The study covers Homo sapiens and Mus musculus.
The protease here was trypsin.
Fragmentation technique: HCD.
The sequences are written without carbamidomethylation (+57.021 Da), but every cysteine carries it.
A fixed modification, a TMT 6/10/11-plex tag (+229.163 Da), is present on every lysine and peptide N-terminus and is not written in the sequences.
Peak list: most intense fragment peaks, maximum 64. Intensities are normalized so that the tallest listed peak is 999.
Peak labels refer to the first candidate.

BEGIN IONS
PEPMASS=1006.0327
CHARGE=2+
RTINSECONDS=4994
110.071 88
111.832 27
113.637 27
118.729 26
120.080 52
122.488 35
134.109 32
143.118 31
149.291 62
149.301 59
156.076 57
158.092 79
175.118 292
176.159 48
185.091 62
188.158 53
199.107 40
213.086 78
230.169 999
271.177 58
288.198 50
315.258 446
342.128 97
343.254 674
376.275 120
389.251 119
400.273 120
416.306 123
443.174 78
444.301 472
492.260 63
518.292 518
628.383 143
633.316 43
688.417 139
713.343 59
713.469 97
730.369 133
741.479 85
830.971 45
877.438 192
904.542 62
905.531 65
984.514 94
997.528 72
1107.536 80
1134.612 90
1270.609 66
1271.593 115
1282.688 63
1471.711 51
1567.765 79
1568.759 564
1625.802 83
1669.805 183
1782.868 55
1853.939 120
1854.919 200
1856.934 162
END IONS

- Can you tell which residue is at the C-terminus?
  It is arginine (R).

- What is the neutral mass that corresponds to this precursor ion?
  2010.051 Da, i.e. (m/z − 1.00728) × 2.

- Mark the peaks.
  120.080 is Imm-F; 158.092 is y1-NH3; 175.118 is y1; 185.091 is internal PS; 199.107 is internal TP; 213.086 is internal PD; 230.169 is cleaved tag; 271.177 is y2-NH3; 288.198 is y2; 315.258 is a1; 342.128 is internal PDE; 343.254 is b1; 389.251 is y3; 416.306 is a2; 443.174 is internal PDET; 444.301 is b2; 518.292 is y4; 628.383 is b4; 633.316 is y5; 713.343 is y6-NH3; 713.469 is a5; 730.369 is y6; 741.479 is b5; 877.438 is y7; 904.542 is b6; 997.528 is p-NH3^2; 1107.536 is y9; 1134.612 is b8; 1270.609 is y10; 1567.765 is y13

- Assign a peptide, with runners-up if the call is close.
  1. LTPSIYTEFPDETLR (confidence 0.99)

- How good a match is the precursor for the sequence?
  Error in ppm: -0.2 (calculated m/z 1006.0329).

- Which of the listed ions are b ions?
  b1, b2, b4, b5, b6 and b8.

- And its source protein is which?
  Integrator complex subunit 3 (INTS3, Q68E01, Homo sapiens), residues 742 to 756; number of other genes with the same peptide: 1.

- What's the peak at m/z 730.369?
  For m/z 730.369, the assignment is y6: the last 6 residues (PDETLR), charge 1+.